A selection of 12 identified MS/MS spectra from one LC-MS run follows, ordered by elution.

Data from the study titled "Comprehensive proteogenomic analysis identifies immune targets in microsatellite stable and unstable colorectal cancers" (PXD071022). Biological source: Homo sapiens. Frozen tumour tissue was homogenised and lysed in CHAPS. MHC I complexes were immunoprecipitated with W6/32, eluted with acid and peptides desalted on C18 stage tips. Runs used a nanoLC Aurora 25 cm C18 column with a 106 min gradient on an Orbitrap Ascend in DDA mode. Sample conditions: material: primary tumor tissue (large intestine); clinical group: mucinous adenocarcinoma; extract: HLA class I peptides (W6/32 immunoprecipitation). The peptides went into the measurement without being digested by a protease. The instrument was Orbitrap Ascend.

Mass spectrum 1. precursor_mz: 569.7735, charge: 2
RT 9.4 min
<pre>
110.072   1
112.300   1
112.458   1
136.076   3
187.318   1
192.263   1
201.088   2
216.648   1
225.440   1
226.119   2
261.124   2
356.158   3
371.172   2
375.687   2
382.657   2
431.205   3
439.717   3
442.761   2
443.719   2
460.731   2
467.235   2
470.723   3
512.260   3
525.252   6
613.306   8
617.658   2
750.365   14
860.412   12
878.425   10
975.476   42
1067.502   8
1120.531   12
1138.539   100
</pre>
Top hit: YPQHTRHEA
Probability: 99%
Close rivals: n/a
Formula: C49H71N17O15 | Monoisotopic mass: 1137.5316 Da | Share of listed intensity explained: 84% | Backbone bonds with an ion: 8 of 8 | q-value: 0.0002 | Taxon: Homo sapiens
Fragment matches: {"110.072": "H immonium", "136.076": "Y immonium", "201.088": "y2-H2O", "226.119": "internal-PQ", "261.124": "b2", "356.158": "y3", "371.172": "b3-H2O", "375.687": "y6++", "431.205": "y7-NH3++", "439.717": "y7++", "460.731": "b7++", "512.260": "y4", "525.252": "b8++", "613.306": "y5", "750.365": "y6", "860.412": "y7-H2O", "878.425": "y7", "975.476": "y8", "1138.539": "precursor"}

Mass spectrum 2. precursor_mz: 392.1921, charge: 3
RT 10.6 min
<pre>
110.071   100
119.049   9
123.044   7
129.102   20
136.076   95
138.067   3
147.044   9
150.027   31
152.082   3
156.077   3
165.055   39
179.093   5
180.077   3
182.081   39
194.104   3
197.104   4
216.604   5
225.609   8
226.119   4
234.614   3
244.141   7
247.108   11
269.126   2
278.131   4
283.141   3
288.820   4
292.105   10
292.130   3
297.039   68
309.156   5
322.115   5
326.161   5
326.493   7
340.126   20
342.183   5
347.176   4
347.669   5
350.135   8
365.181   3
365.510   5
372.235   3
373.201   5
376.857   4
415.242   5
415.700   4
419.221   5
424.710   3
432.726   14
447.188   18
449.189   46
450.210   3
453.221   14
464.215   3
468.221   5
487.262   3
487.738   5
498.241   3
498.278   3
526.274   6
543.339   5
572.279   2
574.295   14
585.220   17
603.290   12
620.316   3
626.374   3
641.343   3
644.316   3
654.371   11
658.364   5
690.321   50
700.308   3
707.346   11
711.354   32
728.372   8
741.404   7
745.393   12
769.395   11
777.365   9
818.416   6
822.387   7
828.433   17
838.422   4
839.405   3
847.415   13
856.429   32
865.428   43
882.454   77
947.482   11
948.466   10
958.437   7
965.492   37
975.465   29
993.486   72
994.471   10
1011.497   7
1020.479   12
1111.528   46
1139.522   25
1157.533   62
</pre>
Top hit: HSDKSRPGQY
Probability: 99%
Close rivals: n/a
Formula: C49H75N17O17 | Monoisotopic mass: 1173.5527 Da | Share of listed intensity explained: 43% | Backbone bonds with an ion: 6 of 9 | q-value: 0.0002 | Taxon: Homo sapiens
Fragment matches: {"110.071": "H immonium", "136.076": "Y immonium", "182.081": "y1", "197.104": "a2", "225.609": "b4-H2O++", "234.614": "b4++", "244.141": "internal-SR", "269.126": "b5-H2O++", "278.131": "b5++", "283.141": "internal-PGQ", "292.130": "y2-H2O", "322.115": "b3-H2O", "340.126": "b3", "347.176": "b6-H2O++", "347.669": "b6-NH3++", "350.135": "y3-NH3", "372.235": "internal-KSR", "447.188": "y4-NH3", "450.210": "b4-H2O", "464.215": "y4", "468.221": "b4", "487.262": "internal-DKSR", "603.290": "y5-NH3", "620.316": "y5", "690.321": "y6-NH3", "707.346": "y6", "711.354": "b6", "818.416": "y7-NH3", "847.415": "b8-H2O", "865.428": "b8", "965.492": "a9", "993.486": "b9", "1020.479": "y9-NH3"}

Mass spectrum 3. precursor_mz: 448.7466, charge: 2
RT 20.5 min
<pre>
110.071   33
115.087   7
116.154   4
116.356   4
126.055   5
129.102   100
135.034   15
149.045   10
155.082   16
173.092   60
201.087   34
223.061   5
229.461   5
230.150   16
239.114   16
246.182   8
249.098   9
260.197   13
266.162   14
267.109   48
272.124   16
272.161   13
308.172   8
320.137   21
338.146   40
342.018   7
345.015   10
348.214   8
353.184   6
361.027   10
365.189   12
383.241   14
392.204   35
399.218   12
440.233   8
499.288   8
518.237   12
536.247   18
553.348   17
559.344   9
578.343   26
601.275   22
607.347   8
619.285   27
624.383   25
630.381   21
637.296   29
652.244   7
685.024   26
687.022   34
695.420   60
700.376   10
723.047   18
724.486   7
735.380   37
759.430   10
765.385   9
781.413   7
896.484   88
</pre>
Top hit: HEAPTTKI
Probability: 99%
Close rivals: n/a
Formula: C39H65N11O13 | Monoisotopic mass: 895.4763 Da | Share of listed intensity explained: 35% | Backbone bonds with an ion: 6 of 7 | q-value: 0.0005 | Taxon: Homo sapiens
Fragment matches: {"110.071": "H immonium", "239.114": "a2", "249.098": "b2-H2O", "260.197": "y2", "267.109": "b2", "320.137": "b3-H2O", "338.146": "b3", "440.233": "precursor-NH3++", "518.237": "b5-H2O", "536.247": "b5", "559.344": "y5", "619.285": "b6-H2O", "630.381": "y6", "637.296": "b6", "759.430": "y7", "765.385": "b7", "896.484": "precursor"}
Likely interfering peptide: AEAAGLHKV [z=2] - b2 201.087, y2 246.182, b3 272.124, y3 383.241, y5 553.348, y6 624.383, y7 695.420

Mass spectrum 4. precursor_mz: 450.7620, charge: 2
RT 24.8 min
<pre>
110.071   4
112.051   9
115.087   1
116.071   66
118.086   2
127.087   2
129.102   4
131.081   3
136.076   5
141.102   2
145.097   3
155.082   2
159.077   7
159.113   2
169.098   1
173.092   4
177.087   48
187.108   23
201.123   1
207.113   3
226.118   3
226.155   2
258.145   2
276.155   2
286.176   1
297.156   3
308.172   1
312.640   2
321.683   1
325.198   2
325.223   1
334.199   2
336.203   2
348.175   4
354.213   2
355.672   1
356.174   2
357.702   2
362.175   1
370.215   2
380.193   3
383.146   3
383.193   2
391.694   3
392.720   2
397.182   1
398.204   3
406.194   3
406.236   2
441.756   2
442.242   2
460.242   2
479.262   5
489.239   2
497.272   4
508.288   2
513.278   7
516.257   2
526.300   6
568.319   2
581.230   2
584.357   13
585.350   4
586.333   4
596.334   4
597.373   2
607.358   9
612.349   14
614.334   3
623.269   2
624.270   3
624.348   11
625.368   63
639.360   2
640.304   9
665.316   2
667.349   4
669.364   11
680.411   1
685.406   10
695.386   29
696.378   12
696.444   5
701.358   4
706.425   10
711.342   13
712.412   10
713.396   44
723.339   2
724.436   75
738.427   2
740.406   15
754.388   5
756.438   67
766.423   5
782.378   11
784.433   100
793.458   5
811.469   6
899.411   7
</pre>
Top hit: KPQATVVSA
Probability: 99%
Close rivals: n/a
Formula: C39H69N11O13 | Monoisotopic mass: 899.5076 Da | Share of listed intensity explained: 30% | Backbone bonds with an ion: 6 of 8 | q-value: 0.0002 | Taxon: Homo sapiens
Fragment matches: {"159.077": "y2-H2O", "177.087": "y2", "226.155": "b2", "258.145": "y3-H2O", "276.155": "y3", "286.176": "internal-VVS", "297.156": "internal-PQA", "336.203": "b3-H2O", "354.213": "b3", "398.204": "internal-PQAT", "406.236": "b8++", "441.756": "precursor-H2O++", "497.272": "internal-PQATV", "508.288": "b5-H2O", "526.300": "b5", "597.373": "a6", "607.358": "b6-H2O", "625.368": "b6", "696.444": "a7", "706.425": "b7-H2O", "724.436": "b7", "793.458": "b8-H2O", "811.469": "b8"}

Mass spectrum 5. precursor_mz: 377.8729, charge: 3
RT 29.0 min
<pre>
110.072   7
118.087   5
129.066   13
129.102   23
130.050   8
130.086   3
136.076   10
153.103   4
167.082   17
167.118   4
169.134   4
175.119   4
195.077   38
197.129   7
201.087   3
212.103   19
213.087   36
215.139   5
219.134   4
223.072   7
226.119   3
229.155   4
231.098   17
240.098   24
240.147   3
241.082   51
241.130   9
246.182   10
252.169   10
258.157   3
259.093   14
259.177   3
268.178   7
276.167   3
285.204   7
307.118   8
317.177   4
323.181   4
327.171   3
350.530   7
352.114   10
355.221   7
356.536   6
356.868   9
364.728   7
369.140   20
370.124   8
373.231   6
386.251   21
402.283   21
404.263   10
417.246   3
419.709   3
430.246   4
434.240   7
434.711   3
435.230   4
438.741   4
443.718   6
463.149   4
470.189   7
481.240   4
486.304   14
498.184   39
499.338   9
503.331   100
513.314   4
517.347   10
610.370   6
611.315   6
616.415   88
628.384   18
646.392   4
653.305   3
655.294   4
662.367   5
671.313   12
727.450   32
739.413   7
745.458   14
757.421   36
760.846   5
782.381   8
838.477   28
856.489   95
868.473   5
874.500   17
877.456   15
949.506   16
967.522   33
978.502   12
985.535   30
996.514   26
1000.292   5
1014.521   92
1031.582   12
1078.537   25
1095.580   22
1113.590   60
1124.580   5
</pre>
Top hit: QEEELTRKV
Probability: 99%
Close rivals: n/a
Formula: C47H82N14O18 | Monoisotopic mass: 1130.5932 Da | Share of listed intensity explained: 53% | Backbone bonds with an ion: 7 of 8 | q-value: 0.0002 | Taxon: Homo sapiens
Fragment matches: {"118.087": "y1", "197.129": "internal-LT-H2O", "215.139": "internal-LT", "229.155": "y2-NH3", "231.098": "internal-EE-CO", "240.098": "b2-H2O", "240.147": "internal-TR-H2O", "241.082": "b2-NH3", "246.182": "y2", "252.169": "y4++", "258.157": "internal-TR", "259.093": "internal-EE", "285.204": "internal-RK", "369.140": "b3-H2O", "370.124": "b3-NH3", "373.231": "y6++", "386.251": "internal-TRK", "402.283": "y3", "434.711": "b7-H2O++", "443.718": "b7++", "486.304": "y4-NH3", "498.184": "b4-H2O", "499.338": "internal-LTRK", "503.331": "y4", "616.415": "y5", "727.450": "y6-H2O", "745.458": "y6", "856.489": "y7-H2O", "874.500": "y7", "985.535": "y8-H2O", "996.514": "b8-H2O", "1014.521": "b8"}

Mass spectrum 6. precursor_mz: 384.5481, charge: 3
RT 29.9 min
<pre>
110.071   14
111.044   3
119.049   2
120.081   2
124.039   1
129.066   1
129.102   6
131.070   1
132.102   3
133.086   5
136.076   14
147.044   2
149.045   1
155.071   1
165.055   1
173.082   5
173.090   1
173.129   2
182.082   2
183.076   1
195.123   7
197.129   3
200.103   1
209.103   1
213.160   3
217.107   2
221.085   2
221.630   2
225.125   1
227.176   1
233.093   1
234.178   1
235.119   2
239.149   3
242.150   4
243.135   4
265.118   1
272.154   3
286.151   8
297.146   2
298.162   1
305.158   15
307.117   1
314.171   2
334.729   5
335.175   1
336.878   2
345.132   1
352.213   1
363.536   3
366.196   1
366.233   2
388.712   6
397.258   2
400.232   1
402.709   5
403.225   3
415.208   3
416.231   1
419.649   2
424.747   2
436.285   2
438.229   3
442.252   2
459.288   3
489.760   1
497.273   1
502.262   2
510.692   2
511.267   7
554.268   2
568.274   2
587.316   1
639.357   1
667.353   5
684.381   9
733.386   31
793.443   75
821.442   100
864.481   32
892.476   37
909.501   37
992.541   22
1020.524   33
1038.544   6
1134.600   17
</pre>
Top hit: RERELHAQL
Probability: 99%
Close rivals: n/a
Formula: C48H82N18O15 | Monoisotopic mass: 1150.6207 Da | Share of listed intensity explained: 50% | Backbone bonds with an ion: 6 of 8 | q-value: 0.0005 | Taxon: Homo sapiens
Fragment matches: {"110.071": "H immonium", "132.102": "y1", "221.630": "b3++", "242.150": "y2-H2O", "243.135": "y2-NH3", "286.151": "b2", "314.171": "y3-NH3", "402.709": "b6-NH3++", "438.229": "b7-NH3++", "442.252": "b3", "502.262": "b8-NH3++", "554.268": "b4-NH3", "667.353": "b5-NH3", "684.381": "b5", "793.443": "a6", "821.442": "b6", "864.481": "a7", "892.476": "b7"}

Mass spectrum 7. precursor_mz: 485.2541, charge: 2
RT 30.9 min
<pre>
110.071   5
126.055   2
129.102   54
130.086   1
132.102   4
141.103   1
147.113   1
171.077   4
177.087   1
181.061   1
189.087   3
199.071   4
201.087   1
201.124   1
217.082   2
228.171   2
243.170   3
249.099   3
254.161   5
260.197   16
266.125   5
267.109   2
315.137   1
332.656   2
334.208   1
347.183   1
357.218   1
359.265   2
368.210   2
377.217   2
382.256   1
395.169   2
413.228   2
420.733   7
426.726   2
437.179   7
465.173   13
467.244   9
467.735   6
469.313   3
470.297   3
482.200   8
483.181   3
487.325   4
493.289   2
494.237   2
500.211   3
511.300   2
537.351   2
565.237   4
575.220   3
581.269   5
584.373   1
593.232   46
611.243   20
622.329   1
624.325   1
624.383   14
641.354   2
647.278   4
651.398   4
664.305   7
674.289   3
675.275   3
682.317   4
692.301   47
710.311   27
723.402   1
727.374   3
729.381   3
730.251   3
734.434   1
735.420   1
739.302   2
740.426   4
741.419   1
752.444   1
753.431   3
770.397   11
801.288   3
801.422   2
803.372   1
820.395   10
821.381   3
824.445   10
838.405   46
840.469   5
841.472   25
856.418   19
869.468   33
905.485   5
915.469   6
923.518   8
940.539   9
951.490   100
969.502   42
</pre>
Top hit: ESEHQVKI
Probability: 99%
Close rivals: n/a
Formula: C41H68N12O15 | Monoisotopic mass: 968.4927 Da | Share of listed intensity explained: 46% | Backbone bonds with an ion: 7 of 7 | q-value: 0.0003 | Taxon: Homo sapiens
Fragment matches: {"110.071": "H immonium", "132.102": "y1", "189.087": "a2", "199.071": "b2-H2O", "217.082": "b2", "243.170": "y2-NH3", "260.197": "y2", "359.265": "y3", "368.210": "y6-H2O++", "377.217": "y6++", "395.169": "internal-EHQ", "420.733": "y7++", "465.173": "b4-H2O", "469.313": "y4-H2O", "470.297": "y4-NH3", "482.200": "internal-SEHQ", "483.181": "b4", "487.325": "y4", "493.289": "internal-HQVK", "494.237": "internal-EHQV", "593.232": "b5-H2O", "611.243": "b5", "624.383": "y5", "682.317": "a6", "692.301": "b6-H2O", "710.311": "b6", "735.420": "y6-H2O", "753.431": "y6", "820.395": "b7-H2O", "821.381": "b7-NH3", "838.405": "b7", "969.502": "precursor"}

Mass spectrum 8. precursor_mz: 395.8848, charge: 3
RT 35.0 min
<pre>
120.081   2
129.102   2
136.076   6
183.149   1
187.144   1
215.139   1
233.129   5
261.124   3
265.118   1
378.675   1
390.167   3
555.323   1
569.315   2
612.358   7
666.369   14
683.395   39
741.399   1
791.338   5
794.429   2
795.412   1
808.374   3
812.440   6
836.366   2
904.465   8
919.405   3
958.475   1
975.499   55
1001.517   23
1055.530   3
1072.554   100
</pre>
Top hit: LPYEPPRRSA
Probability: 90%
Close rivals: n/a
Formula: C53H84N16O15 | Monoisotopic mass: 1184.6302 Da | Share of listed intensity explained: 80% | Backbone bonds with an ion: 4 of 9 | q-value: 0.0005 | Taxon: Homo sapiens
Fragment matches: {"136.076": "Y immonium", "183.149": "a2", "233.129": "internal-PY-CO", "261.124": "internal-PY", "390.167": "internal-PYE", "569.315": "y5-NH3", "666.369": "y6-NH3", "683.395": "y6", "794.429": "y7-H2O", "795.412": "y7-NH3", "812.440": "y7", "958.475": "y8-NH3", "975.499": "y8", "1055.530": "y9-NH3", "1072.554": "y9"}

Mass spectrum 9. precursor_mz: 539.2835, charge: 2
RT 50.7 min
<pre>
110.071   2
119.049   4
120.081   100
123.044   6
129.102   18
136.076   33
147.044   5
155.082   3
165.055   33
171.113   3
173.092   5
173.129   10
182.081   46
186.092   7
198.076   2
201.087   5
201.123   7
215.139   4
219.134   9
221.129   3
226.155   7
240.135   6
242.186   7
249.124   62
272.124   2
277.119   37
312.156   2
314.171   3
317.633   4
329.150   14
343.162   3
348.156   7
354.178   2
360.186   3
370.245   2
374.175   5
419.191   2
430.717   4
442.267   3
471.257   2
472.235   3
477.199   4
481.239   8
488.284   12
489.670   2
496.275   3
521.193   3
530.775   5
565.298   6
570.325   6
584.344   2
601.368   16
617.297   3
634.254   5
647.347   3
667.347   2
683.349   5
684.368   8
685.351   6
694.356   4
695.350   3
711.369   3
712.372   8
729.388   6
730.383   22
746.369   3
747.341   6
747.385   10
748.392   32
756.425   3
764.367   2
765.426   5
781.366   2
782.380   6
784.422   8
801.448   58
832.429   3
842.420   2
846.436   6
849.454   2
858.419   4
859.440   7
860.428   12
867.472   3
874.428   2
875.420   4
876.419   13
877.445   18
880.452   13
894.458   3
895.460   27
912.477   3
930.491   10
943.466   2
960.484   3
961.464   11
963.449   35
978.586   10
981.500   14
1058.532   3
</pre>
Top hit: FEAELKQNV
Probability: 99%
Close rivals: n/a
Formula: C48H76N12O16 | Monoisotopic mass: 1076.5502 Da | Share of listed intensity explained: 36% | Backbone bonds with an ion: 8 of 8 | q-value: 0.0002 | Taxon: Homo sapiens
Fragment matches: {"120.081": "F immonium", "249.124": "a2", "277.119": "b2", "314.171": "internal-AEL", "343.162": "y3-NH3", "348.156": "b3", "360.186": "y3", "370.245": "internal-LKQ", "442.267": "internal-AELK", "471.257": "y4-NH3", "472.235": "b8-NH3++", "477.199": "b4", "488.284": "y4", "530.775": "precursor-NH3++", "584.344": "y5-NH3", "601.368": "y5", "784.422": "y7-NH3", "801.448": "y7", "846.436": "b7", "912.477": "y8-H2O", "930.491": "y8", "960.484": "b8"}
Likely interfering peptide: LSEKSTTFY [z=2] - y1 182.081, b2 201.123, y2 329.150, y6 746.369, b7 747.385, y7 875.420, b8 894.458

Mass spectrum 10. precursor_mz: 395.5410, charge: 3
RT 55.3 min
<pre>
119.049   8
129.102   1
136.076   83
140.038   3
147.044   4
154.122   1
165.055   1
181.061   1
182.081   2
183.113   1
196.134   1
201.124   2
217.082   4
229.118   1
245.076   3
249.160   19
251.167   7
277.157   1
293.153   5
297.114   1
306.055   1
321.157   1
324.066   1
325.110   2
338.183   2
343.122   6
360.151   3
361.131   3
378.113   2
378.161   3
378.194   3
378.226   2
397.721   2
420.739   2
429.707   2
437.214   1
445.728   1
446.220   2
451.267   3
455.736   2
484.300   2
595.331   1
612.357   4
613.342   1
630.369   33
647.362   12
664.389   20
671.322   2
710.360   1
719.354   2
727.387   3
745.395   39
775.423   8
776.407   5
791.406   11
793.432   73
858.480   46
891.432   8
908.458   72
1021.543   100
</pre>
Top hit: YLDEGRLRY
Probability: 99%
Close rivals: n/a
Formula: C53H81N15O16 | Monoisotopic mass: 1183.5986 Da | Share of listed intensity explained: 66% | Backbone bonds with an ion: 7 of 8 | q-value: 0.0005 | Taxon: Homo sapiens
Fragment matches: {"136.076": "Y immonium", "182.081": "y1", "201.124": "internal-LD-CO", "217.082": "internal-DE-CO", "229.118": "internal-LD", "245.076": "internal-DE", "249.160": "a2", "277.157": "b2", "321.157": "y2-NH3", "338.183": "y2", "445.728": "y7-H2O++", "446.220": "y7-NH3++", "451.267": "y3", "647.362": "y5-NH3", "664.389": "y5", "775.423": "y6-H2O", "776.407": "y6-NH3", "793.432": "y6", "891.432": "y7-NH3", "908.458": "y7", "1021.543": "y8"}

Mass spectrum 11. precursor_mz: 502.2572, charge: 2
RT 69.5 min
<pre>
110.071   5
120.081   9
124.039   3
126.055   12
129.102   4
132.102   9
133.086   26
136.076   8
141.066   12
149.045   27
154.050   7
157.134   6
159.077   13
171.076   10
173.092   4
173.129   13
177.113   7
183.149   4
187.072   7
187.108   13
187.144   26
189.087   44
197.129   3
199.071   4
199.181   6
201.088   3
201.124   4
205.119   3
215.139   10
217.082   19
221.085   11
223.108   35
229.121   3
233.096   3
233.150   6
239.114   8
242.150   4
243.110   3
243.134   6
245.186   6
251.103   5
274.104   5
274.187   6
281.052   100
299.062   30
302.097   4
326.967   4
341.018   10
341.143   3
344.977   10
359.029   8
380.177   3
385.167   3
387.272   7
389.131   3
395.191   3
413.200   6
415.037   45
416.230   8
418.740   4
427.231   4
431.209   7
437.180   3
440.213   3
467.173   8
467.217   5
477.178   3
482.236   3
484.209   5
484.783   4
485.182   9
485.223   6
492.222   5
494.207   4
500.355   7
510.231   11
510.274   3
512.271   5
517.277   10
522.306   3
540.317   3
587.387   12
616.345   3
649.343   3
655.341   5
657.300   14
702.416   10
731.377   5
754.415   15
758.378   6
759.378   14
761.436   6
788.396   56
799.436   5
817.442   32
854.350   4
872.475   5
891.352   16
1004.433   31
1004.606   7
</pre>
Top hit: GEDDSLLRV
Probability: 90%
Close rivals: n/a
Formula: C41H70N12O17 | Monoisotopic mass: 1002.4982 Da | Share of listed intensity explained: 10% | Backbone bonds with an ion: 6 of 8 | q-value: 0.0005 | Taxon: Homo sapiens
Fragment matches: {"159.077": "a2", "187.072": "b2", "274.104": "a3", "274.187": "y2", "302.097": "b3", "387.272": "y3", "500.355": "y4", "587.387": "y5", "702.416": "y6", "799.436": "y7-H2O", "817.442": "y7"}
Likely interfering peptide: SEGDVTHFI [z=2] - y1 132.102, b2 217.082, b4 389.131, y3 416.230, y4 517.277, y5 616.345, y6 731.377, y7 788.396

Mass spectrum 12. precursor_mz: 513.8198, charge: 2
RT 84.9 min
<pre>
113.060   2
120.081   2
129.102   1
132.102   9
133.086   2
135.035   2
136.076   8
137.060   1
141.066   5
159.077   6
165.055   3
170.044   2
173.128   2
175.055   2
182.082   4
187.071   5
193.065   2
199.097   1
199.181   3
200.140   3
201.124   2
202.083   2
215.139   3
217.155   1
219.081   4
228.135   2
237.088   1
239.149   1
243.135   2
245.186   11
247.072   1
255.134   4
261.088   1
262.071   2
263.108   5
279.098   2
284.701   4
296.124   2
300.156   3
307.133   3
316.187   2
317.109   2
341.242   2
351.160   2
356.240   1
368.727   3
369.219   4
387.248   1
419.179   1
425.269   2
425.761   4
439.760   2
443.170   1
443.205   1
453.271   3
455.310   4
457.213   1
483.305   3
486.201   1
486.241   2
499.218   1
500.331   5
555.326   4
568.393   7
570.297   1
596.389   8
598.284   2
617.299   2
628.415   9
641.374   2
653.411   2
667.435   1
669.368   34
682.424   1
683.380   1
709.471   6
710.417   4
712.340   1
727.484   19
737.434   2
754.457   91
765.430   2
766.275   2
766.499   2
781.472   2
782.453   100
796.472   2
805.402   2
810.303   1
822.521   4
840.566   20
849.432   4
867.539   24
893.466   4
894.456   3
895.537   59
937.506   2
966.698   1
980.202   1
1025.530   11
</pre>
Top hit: GEIVRNILI
Probability: 99%
Close rivals: n/a
Formula: C46H83N13O13 | Monoisotopic mass: 1025.6233 Da | Share of listed intensity explained: 67% | Backbone bonds with an ion: 7 of 8 | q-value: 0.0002
Fragment matches: {"132.102": "y1", "159.077": "a2", "187.071": "b2", "200.140": "internal-NI-CO", "215.139": "internal-EI-CO", "228.135": "internal-NI", "243.135": "internal-EI", "245.186": "y2", "300.156": "b3", "439.760": "b8-NH3++", "483.305": "internal-IVRN", "555.326": "b5", "628.415": "y5", "641.374": "a6", "669.368": "b6", "727.484": "y6", "754.457": "a7", "765.430": "b7-NH3", "782.453": "b7", "840.566": "y7", "867.539": "a8", "895.537": "b8"}